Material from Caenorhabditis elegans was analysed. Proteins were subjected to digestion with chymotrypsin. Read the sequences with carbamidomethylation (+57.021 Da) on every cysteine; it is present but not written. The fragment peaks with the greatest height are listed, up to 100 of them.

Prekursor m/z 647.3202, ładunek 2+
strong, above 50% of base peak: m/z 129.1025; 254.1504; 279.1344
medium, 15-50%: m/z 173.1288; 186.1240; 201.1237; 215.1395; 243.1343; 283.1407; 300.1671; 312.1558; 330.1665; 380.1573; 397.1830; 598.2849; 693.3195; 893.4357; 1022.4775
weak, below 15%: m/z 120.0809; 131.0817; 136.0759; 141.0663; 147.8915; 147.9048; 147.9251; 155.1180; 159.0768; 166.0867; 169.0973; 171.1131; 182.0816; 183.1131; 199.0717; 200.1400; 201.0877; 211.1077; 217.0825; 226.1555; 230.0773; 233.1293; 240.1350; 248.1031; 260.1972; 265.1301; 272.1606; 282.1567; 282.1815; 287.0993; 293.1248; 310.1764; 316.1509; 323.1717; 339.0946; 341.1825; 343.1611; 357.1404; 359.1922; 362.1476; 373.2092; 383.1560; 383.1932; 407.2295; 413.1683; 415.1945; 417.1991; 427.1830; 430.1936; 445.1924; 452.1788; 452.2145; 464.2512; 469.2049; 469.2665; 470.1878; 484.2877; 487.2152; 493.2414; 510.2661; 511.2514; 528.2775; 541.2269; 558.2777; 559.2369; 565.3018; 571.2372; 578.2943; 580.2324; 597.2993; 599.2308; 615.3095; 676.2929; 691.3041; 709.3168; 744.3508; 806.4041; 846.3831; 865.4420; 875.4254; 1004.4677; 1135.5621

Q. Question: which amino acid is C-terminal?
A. Y, that is, tyrosine.

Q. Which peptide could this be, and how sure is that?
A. {"ASLESLDNGKPY": "99%"}

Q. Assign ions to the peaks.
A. 279.1344 = y2, 254.1504 = b3-H2O, 893.4357 = y8, 330.1665 = internal SLE, 693.3195 = y6, 300.1671 = internal NGK, 312.1558 = internal SLE-H2O, 1022.4775 = y9, 159.0768 = b2, 578.2943 = y5, 464.2512 = y4, 407.2295 = y3, 272.1606 = b3, 131.0817 = a2, 806.4041 = y7, 430.1936 = internal SLDN, 415.1945 = internal DNGK, 287.0993 = internal DNG, 383.1932 = b4-H2O, 136.0759 = immonium Y, 141.0663 = b2-H2O, 343.1611 = internal LDN, 316.1509 = internal SLD, 445.1924 = internal ESLD, 1004.4677 = y9-H2O, 182.0816 = y1, 1135.5621 = y10, 875.4254 = y8-H2O, 417.1991 = internal SLES, 676.2929 = y6-NH3

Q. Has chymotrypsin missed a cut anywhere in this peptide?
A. Yes, 2; the enzyme did not cut after L3 and L6.

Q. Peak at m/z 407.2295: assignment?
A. The ion at m/z 407.2295 is y3, corresponding to the last 3 residues (KPY), charge 1+.